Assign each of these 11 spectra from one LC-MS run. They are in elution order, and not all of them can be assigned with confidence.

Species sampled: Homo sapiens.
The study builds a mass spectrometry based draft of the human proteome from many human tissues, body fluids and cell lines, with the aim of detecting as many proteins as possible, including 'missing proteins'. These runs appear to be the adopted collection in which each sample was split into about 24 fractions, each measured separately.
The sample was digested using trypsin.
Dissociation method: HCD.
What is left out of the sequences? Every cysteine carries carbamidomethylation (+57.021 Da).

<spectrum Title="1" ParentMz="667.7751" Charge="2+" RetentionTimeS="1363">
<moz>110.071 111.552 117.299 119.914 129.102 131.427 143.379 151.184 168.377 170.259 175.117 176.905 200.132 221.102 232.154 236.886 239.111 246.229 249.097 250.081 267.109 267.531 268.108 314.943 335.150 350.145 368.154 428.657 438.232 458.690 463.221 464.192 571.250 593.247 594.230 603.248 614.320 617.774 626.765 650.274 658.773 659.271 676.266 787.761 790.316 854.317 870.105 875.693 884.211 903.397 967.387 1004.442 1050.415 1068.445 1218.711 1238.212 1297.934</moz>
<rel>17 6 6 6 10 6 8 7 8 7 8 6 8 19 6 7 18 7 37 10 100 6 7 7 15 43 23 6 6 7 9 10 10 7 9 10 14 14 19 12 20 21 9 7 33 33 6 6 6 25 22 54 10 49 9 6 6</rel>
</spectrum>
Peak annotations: 175.117 -> y1 +R | 335.150 -> y2 +C | 464.192 -> y3 +E | 854.317 -> y6 +NM(ox)E | 967.387 -> y7 +I | 1068.445 -> y8 +T | 603.248 -> y9^2+ +H | 267.109 -> b2 +EH | 368.154 -> b3 +T | 676.266 -> y5-CH4SO | 790.316 -> y6-CH4SO | 903.397 -> y7-CH4SO | 1004.442 -> y8-CH4SO | 1050.415 -> y8-H2O | 249.097 -> b2-H2O | 350.145 -> b3-H2O | 239.111 -> a2 | 658.773 -> precursor-H2O^2+ | 659.271 -> precursor-NH3^2+ | 110.071 -> imm(H)
Sequences that fit: {"EHTINM(ox)EECR": "99%"}
Neutral mass: 1333.536 Da; Residues the ladder does not order: N5-E7

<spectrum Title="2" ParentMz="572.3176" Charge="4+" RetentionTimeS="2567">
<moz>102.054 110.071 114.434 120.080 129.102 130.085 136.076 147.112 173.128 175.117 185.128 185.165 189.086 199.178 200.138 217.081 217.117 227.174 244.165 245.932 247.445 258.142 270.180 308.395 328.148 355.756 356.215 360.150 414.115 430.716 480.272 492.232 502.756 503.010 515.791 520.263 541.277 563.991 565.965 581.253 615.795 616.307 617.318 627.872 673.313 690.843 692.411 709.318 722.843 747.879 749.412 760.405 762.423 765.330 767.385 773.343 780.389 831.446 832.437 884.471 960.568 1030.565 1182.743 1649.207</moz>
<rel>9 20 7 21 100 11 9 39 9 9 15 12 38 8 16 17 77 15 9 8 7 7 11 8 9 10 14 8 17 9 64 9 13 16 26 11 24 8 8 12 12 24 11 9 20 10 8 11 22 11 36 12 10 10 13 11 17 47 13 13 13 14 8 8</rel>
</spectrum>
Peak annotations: 147.112 -> y1 +K | 258.142 -> b2 +KE | 884.471 -> b17^2+ | 129.102 -> y1-H2O | 130.085 -> y1-NH3 | 767.385 -> b7-H2O | 762.423 -> precursor^3+ | 102.054 -> imm(E)
Sequences that fit: {"KELGLDEGVDSLKAAIQSRQK at M+1": "45%", "IIPFNRLTIGEGQQHHLGGAK": "15%", "another sequence or form": "40%"}
Neutral mass: 2285.241 Da (M+1 peak)

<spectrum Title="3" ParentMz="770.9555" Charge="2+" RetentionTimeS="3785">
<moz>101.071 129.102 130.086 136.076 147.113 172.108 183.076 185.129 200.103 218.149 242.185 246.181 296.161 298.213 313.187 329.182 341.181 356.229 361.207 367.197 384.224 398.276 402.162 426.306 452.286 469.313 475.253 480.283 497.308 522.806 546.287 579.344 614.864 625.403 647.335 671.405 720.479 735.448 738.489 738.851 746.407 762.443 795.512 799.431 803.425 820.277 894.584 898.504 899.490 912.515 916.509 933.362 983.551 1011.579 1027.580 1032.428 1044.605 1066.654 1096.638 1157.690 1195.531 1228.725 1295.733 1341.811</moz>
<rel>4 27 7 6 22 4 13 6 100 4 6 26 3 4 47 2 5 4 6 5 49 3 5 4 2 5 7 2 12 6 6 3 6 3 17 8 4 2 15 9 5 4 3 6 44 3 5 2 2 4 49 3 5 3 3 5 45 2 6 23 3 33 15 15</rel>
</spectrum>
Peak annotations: 147.113 -> y1 +K | 246.181 -> y2 +V | 361.207 -> y3 +D | 475.253 -> y4 +N | 546.287 -> y5 +A | 647.335 -> y6 +T | 746.407 -> y7 +V | 803.425 -> y8 +G | 916.509 -> y9 +L | 1044.605 -> y10 +K | 522.806 -> y10^2+ | 1157.690 -> y11 +L | 579.344 -> y11^2+ | 1228.725 -> y12 +A | 614.864 -> y12^2+ | 1341.811 -> y13 +I | 671.405 -> y13^2+ | 200.103 -> b2 +AQ | 313.187 -> b3 +I | 384.224 -> b4 +A | 497.308 -> b5 +L | 625.403 -> b6 +K | 738.489 -> b7 +L | 795.512 -> b8 +G | 894.584 -> b9 +V | 1066.654 -> b11 +TA | 1295.733 -> b13 +ND | 129.102 -> y1-H2O | 130.086 -> y1-NH3 | 898.504 -> y9-H2O | 899.490 -> y9-NH3 | 1027.580 -> y10-NH3 | 183.076 -> b2-NH3 | 296.161 -> b3-NH3 | 367.197 -> b4-NH3 | 480.283 -> b5-NH3 | 720.479 -> b7-H2O | 172.108 -> a2 | 356.229 -> a4 | 469.313 -> a5 | 762.443 -> precursor-NH3^2+ | 185.129 -> internal IA | 242.185 -> internal LK | 298.213 -> internal IAL | 329.182 -> internal GVTA | 398.276 -> internal KLGV | 402.162 -> internal TAND | 426.306 -> internal IALK | 101.071 -> imm(Q)
Sequences that fit: {"AQIALKLGVTANDVK": "99%"}
Neutral mass: 1539.896 Da; Residues the ladder does not order: A1-Q2

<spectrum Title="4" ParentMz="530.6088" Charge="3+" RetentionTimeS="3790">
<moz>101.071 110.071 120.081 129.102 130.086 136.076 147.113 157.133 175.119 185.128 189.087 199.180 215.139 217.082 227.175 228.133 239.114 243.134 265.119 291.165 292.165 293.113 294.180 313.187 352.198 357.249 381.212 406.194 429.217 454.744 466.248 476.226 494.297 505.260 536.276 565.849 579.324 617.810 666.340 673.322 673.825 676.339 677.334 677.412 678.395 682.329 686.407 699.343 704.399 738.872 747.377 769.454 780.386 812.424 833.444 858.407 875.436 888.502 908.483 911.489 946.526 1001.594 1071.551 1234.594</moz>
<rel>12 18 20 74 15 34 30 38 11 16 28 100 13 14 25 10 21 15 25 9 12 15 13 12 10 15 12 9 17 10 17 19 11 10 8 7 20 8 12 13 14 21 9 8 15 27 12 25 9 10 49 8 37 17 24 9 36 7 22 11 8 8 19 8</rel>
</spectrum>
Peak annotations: 147.113 -> y1 +K | 294.180 -> y2 +F | 381.212 -> y3 +S | 494.297 -> y4 +L | 666.340 -> y6 +GD | 780.386 -> y7 +N | 908.483 -> y8 +K | 454.744 -> y8^2+ | 1071.551 -> y9 +Y | 536.276 -> y9^2+ | 617.810 -> y10^2+ +Y | 682.329 -> y11^2+ +E | 738.872 -> y12^2+ +I | 227.175 -> b2 +LI | 129.102 -> y1-H2O | 130.086 -> y1-NH3 | 673.322 -> y11-H2O^2+ | 199.180 -> a2 | 406.194 -> internal IEY | 120.081 -> imm(F) | 136.076 -> imm(Y) | 673.825 -> y11-H2O^2+ isotope
Sequences that fit: {"LIEYYKNGDLSFK": "99%"}
Neutral mass: 1588.805 Da; Residues the ladder does not order: G8-D9

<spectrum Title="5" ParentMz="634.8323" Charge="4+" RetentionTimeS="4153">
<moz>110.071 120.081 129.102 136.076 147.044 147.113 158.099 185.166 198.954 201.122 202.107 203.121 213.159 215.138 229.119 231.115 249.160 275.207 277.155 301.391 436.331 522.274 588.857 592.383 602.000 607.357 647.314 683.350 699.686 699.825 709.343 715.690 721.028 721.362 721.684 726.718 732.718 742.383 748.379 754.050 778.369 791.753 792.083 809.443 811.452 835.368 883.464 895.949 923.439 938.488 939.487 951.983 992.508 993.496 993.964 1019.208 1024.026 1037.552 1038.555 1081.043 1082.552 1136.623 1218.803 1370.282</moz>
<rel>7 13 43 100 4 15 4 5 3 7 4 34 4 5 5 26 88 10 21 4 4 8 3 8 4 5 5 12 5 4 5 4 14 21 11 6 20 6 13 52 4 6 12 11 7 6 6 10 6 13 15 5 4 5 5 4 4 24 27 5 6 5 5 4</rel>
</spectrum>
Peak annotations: 147.113 -> y1 +K | 275.207 -> y2 +K | 592.383 -> y5 +GFI | 1082.552 -> y9 | 883.464 -> y15^2+ | 951.983 -> y16^2+ +H | 1024.026 -> y18^2+ +GS | 1081.043 -> y19^2+ +N | 721.028 -> y19^3+ | 754.050 -> y20^3+ +V | 791.753 -> y21^3+ +I | 277.155 -> b2 +YI | 129.102 -> y1-H2O | 249.160 -> a2 | 185.166 -> internal IV-CO | 201.122 -> internal LD-CO | 213.159 -> internal IV | 229.119 -> internal LD | 110.071 -> imm(H) | 120.081 -> imm(F) | 136.076 -> imm(Y) | 721.362 -> y19^3+ isotope | 792.083 -> y21^3+ isotope
Sequences that fit: {"YIVNGSHEANKLQDM(ox)LDGFIKK": "90%"}
Neutral mass: 2535.300 Da; Residues the ladder does not order: G5-S6, E8-Q13, D14-D17, G18-I20

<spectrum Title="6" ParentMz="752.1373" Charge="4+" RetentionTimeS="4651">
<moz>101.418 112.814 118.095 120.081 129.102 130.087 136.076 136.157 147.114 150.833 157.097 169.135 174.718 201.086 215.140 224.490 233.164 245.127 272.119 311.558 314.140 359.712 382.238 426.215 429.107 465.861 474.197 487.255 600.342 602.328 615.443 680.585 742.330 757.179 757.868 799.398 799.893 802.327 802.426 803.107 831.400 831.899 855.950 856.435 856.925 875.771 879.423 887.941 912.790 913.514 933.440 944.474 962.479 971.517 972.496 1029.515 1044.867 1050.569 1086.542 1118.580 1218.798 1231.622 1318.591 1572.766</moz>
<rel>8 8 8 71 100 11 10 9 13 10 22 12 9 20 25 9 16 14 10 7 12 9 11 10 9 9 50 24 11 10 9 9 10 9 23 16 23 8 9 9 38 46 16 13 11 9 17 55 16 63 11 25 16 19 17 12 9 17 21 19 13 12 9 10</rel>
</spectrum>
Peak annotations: 147.114 -> y1 +K | 602.328 -> y5 | 913.514 -> y8 +PLT | 1050.569 -> y9 +H | 757.868 -> y13^2+ | 831.400 -> y14^2+ +F | 887.941 -> y15^2+ +L | 944.474 -> y16^2+ +L | 802.426 -> y20^3+ | 912.790 -> y23^3+ +TTE | 157.097 -> b2 +GV | 971.517 -> b9 | 1118.580 -> b10 +F | 130.087 -> y1-NH3 | 799.398 -> y14-CH4SO^2+ | 855.950 -> y15-CH4SO^2+ | 879.423 -> y15-NH3^2+ | 1086.542 -> b19-H2O^2+ | 129.102 -> a2 | 215.140 -> internal LT | 487.255 -> internal TEKQ | 120.081 -> imm(F) | 799.893 -> y14-CH4SO^2+ isotope | 831.899 -> y14^2+ isotope
Sequences that fit: {"GVLTTEKQNFLLFDM(ox)TTHPLTNNNIK": "90%"}
Neutral mass: 3004.520 Da; Residues the ladder does not order: G1-V2, T4-E6, K7-N9, D14-T17, P19-T21, N22-I25

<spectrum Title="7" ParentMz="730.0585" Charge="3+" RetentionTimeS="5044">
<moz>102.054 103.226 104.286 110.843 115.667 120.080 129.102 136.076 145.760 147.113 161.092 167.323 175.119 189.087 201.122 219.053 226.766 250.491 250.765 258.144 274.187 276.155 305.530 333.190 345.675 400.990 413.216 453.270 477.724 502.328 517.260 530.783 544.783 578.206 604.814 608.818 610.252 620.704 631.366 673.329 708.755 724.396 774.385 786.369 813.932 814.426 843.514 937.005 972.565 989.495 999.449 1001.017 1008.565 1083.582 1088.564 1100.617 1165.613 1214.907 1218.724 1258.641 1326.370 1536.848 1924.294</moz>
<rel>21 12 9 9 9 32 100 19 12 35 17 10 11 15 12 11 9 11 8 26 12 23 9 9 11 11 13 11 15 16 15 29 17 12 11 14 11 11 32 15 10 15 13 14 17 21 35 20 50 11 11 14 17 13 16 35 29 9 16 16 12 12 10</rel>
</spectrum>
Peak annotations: 147.113 -> y1 +K | 276.155 -> y2 +E | 502.328 -> y4 +LI | 631.366 -> y5 +E | 843.514 -> y7 +LV | 972.565 -> y8 +E | 1100.617 -> y9 +Q | 189.087 -> b2 +TS | 517.260 -> b5 +KAE | 774.385 -> b7 +KE | 989.495 -> b9 +SQ | 1088.564 -> b10 +V | 544.783 -> b10^2+ | 608.818 -> b11^2+ +Q | 673.329 -> b12^2+ +E | 129.102 -> y1-H2O | 258.144 -> y2-H2O | 1083.582 -> y9-NH3 | 161.092 -> a2 | 724.396 -> precursor-NH3^3+ | 102.054 -> imm(E)
Sequences that fit: {"TSKAEKESQVQELVELIEK": "99%"}
Neutral mass: 2187.154 Da; Residues the ladder does not order: T1-S2, K3-E5, K6-E7, S8-Q9, L13-V14

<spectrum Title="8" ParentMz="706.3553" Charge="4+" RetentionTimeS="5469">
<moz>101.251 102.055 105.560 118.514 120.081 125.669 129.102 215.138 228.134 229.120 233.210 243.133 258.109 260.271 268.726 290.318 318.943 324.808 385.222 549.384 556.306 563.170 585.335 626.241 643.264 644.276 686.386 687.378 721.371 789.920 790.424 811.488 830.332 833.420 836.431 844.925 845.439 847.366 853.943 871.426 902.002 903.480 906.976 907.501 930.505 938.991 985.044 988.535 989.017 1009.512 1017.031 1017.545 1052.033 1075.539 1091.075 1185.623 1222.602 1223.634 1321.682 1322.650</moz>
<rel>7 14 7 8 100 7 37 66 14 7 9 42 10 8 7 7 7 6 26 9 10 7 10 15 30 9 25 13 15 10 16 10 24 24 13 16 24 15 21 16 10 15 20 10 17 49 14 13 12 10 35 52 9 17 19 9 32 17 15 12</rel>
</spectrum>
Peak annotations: 385.222 -> y3 +HTK | 585.335 -> y5 +SL | 686.386 -> y6 +T | 833.420 -> y7 +M(ox) | 1075.539 -> y9 +EL | 1222.602 -> y10 +F | 1321.682 -> y11 +V | 789.920 -> y13^2+ +EK | 853.943 -> y14^2+ +Q | 903.480 -> y15^2+ +V | 938.991 -> y16^2+ +A | 988.535 -> y17^2+ +V | 1017.031 -> y18^2+ +G | 243.133 -> b2 +IE | 643.264 -> b6 | 847.366 -> b8 +FG | 129.102 -> y1-H2O | 844.925 -> y14-H2O^2+ | 845.439 -> y14-NH3^2+ | 985.044 -> y18-CH4SO^2+ | 626.241 -> b6-NH3 | 830.332 -> b8-NH3 | 215.138 -> a2 | 228.134 -> internal VQ | 258.109 -> internal QE | 102.055 -> imm(E) | 120.081 -> imm(F) | 790.424 -> y13^2+ isotope
Sequences that fit: {"IEDGNNFGVAVQEKVFELM(ox)TSLHTK": "99%"}
Neutral mass: 2821.392 Da; Residues the ladder does not order: I1-E2, D3-N6, E13-K14, E17-L18, S21-L22, H23-K25

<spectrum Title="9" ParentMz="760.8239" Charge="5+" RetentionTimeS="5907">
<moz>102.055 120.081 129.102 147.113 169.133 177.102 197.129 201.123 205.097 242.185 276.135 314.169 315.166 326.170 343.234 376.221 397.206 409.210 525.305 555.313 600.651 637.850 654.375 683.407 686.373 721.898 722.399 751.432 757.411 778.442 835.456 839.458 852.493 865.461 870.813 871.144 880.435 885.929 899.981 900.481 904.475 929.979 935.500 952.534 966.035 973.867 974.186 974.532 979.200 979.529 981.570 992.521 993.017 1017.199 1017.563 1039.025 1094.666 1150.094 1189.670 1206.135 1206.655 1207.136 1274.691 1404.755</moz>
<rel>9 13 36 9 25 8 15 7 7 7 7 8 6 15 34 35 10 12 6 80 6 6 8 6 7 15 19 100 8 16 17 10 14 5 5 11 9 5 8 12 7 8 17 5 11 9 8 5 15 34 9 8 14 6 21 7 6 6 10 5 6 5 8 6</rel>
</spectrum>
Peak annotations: 147.113 -> y1 +K | 343.234 -> y3 +PV | 555.313 -> y5 +PD | 654.375 -> y6 +V | 751.432 -> y7 +P | 376.221 -> y7^2+ | 979.529 -> y9 +DI | 1189.670 -> y11 +PL | 242.185 -> b2 +KI | 686.373 -> b6 | 757.411 -> b7 +A | 904.475 -> b8 +F | 1017.563 -> b9 +L | 1274.691 -> b11 +KE | 637.850 -> b11^2+ | 721.898 -> b13^2+ +PA | 778.442 -> b14^2+ +L | 835.456 -> b15^2+ +N | 899.981 -> b16^2+ +E | 935.500 -> b17^2+ +A | 992.521 -> b18^2+ +N | 1206.135 -> b22^2+ | 870.813 -> b24^3+ +KA | 979.200 -> b27^3+ +PLD | 129.102 -> y1-H2O | 169.133 -> internal PV-CO | 197.129 -> internal PV | 201.123 -> internal IS | 315.166 -> internal NLS | 326.170 -> internal PLD | 397.206 -> internal APLD | 409.210 -> internal PVPD | 102.055 -> imm(E) | 120.081 -> imm(F) | 722.399 -> b13^2+ isotope | 871.144 -> b24^3+ isotope | 900.481 -> b16^2+ isotope | 993.017 -> b18^2+ isotope
Sequences that fit: {"KISELDAFLKEPALNEANLSNLKAPLDIPVPDPVK at M+1": "65%", "KISELDAFLKEPALNEANLSN(deam)LKAPLDIPVPDPVK": "20%", "another sequence or form": "15%"}
The extra dalton could be deamidation or an isotope peak.
Neutral mass: 3799.083 Da (M+1 peak)

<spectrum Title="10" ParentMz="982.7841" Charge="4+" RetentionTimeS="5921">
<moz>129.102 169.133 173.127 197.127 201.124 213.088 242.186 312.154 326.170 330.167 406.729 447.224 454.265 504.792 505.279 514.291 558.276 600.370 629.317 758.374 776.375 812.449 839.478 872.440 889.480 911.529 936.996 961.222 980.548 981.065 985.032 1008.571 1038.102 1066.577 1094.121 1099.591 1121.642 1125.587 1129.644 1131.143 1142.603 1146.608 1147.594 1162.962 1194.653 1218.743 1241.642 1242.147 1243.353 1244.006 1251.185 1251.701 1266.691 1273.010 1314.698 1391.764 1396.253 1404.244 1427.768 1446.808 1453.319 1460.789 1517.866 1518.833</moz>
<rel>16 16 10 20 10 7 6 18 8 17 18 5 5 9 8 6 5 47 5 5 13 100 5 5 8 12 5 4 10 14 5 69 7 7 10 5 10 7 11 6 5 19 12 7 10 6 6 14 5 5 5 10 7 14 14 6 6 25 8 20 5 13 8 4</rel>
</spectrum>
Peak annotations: 600.370 -> y5 | 812.449 -> y7 +PD | 406.729 -> y7^2+ | 911.529 -> y8 +V | 1008.571 -> y9 +P | 504.792 -> y9^2+ | 1121.642 -> y10 +I | 1446.808 -> y13 +PLD | 1517.866 -> y14 +A | 980.548 -> y18^2+ | 1094.121 -> y20^2+ +NL | 1129.644 -> y21^2+ +A | 1251.185 -> y23^2+ +NE | 1391.764 -> y26^2+ +PAL | 1243.353 -> y34^3+ | 201.124 -> b2 +IS | 330.167 -> b3 +E | 558.276 -> b5 +LD | 629.317 -> b6 +A | 776.375 -> b7 +F | 889.480 -> b8 +L | 1146.608 -> b10 +KE | 1314.698 -> b12 +PA | 1427.768 -> b13 +L | 985.032 -> b18^2+ | 1241.642 -> b23^2+ | 1404.244 -> b26^2+ +PLD | 1460.789 -> b27^2+ +I | 1142.603 -> b32^3+ | 129.102 -> y1-H2O | 312.154 -> b3-H2O | 758.374 -> b7-H2O | 173.127 -> a2 | 169.133 -> internal PV-CO | 197.127 -> internal PV | 213.088 -> internal PD | 242.186 -> internal LK | 326.170 -> internal PLD | 447.224 -> internal LDAF | 454.265 -> internal PVKE | 1242.147 -> b23^2+ isotope
Sequences that fit: {"ISELDAFLKEPALNEANLSNLKAPLDIPVPDPVKEK": "99%"}
Neutral mass: 3927.107 Da; Residues the ladder does not order: I1-S2, L4-D5, K9-E10, P11-A12, N14-E15, N17-L18, S19-K22, P24-D26, P30-D31, V33-K36

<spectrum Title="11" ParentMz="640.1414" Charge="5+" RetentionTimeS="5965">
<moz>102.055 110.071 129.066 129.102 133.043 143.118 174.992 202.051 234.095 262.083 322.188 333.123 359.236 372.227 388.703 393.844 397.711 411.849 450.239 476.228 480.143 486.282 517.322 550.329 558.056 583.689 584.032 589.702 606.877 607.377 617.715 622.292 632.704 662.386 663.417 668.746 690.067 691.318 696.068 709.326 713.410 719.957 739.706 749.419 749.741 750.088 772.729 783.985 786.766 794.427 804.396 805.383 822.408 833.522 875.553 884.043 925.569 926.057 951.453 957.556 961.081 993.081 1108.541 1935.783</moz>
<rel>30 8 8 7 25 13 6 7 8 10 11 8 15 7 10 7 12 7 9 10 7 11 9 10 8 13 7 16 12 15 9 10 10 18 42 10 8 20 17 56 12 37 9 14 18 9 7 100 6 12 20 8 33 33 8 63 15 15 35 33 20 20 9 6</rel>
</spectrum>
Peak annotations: 359.236 -> y3 +LAR | 372.227 -> y6^2+ +RLD | 486.282 -> y8^2+ +LD | 550.329 -> y9^2+ +K | 606.877 -> y10^2+ +L | 663.417 -> y11^2+ +L | 719.957 -> y12^2+ +I | 783.985 -> y13^2+ +Q | 833.522 -> y14^2+ +V | 884.043 -> y15^2+ +T | 589.702 -> y15^3+ | 957.556 -> y16^2+ +M(ox) | 993.081 -> y17^2+ +A | 662.386 -> y17^3+ | 696.068 -> y18^3+ +T | 749.419 -> y19^3+ +C | 322.188 -> b3 +ALH | 450.239 -> b4 +Q | 622.292 -> b6 +GD | 709.326 -> b7 +S | 822.408 -> b8 +L | 951.453 -> b9 +E | 476.228 -> b9^2+ | 961.081 -> y17-CH4SO^2+ | 691.318 -> b7-H2O | 804.396 -> b8-H2O | 805.383 -> b8-NH3 | 262.083 -> internal CT | 333.123 -> internal CTA | 102.055 -> imm(E) | 110.071 -> imm(H) | 133.043 -> imm(C(cam)) | 607.377 -> y10^2+ isotope
Sequences that fit: {"ALHQGDSLECTAM(ox)TVQILLKLDRLDLAR": "99%"}
Neutral mass: 3195.671 Da; Residues the ladder does not order: A1-H3, G5-D6, L21-D22, R23-D25, L26-R28